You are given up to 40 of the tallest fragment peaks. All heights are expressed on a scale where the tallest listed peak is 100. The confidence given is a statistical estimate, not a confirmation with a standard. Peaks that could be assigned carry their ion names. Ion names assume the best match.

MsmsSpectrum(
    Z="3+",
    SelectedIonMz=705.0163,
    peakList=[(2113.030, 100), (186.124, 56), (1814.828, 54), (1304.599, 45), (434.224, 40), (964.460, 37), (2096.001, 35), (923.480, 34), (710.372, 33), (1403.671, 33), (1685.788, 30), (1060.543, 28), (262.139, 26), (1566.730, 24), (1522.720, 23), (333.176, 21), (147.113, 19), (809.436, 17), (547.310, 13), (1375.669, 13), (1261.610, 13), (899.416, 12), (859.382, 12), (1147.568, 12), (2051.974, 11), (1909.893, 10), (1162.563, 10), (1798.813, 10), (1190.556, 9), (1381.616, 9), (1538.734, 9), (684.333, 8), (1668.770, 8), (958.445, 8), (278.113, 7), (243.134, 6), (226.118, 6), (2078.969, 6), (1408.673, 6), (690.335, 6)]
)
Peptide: unknown
Neutral mass: 2112.027 Da

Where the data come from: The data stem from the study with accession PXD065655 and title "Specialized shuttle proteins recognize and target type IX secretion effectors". Sample species: Flavobacterium johnsoniae. Experimental condition: strain: CJ1827 (streptomycin-resistant derivative of ATCC 17061); material: cell lysate; medium: Casitone Yeast Extract (CYE); extract: anti-GFP co-immunoprecipitation after DSSO cross-linking. Cleaved with trypsin. MS instrument: Q Exactive Plus. Fragment m/z values are singly charged equivalents where a charge could be assigned, and as recorded otherwise.